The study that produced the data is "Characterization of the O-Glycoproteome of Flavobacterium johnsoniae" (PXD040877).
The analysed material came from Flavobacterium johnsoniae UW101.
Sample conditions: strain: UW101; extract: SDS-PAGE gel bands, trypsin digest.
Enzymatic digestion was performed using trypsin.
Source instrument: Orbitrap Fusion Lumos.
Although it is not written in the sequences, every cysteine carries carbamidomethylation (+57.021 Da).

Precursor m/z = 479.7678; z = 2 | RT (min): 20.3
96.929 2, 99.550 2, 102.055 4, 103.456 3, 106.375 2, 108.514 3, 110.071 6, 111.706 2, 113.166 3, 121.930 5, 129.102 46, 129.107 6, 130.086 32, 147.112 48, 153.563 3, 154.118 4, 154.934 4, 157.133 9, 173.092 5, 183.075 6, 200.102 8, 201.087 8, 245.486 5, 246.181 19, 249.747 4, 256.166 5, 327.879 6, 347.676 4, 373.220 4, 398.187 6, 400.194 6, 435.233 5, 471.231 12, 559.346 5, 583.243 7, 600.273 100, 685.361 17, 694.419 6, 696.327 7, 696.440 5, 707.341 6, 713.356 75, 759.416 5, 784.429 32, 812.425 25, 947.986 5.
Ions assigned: 147.112: y1+ +K; 246.181: y2+ +V; 559.346: y5+ +AEI; 400.194: b3+ +RNE; 471.231: b4+ +A; 600.273: b5+ +E; 713.356: b6+ +I; 812.425: b7+ +V; 129.102: y1-H2O+; 130.086: y1-NH3+; 583.243: b5-NH3+; 696.327: b6-NH3+; 685.361: a6+; 784.429: a7+; 173.092: int. EA-CO; 183.075: int. EA-H2O; 201.087: int. EA; 102.055: imm E
Best match: RNEAEIVK
How sure: almost certain, 99%
Alternatives: nothing close
Elemental formula: C40H71N13O14 | Calculated monoisotopic mass: 957.5243 Da | Precursor error: -3.4 ppm | Bonds covered: 5 of 7 | Protein: non-specific protein-tyrosine kinase (wzc, A5FN22) | Protein's organism: Flavobacterium johnsoniae | Observed mass: 957.521 Da | Stretches of unproven order: R1-E3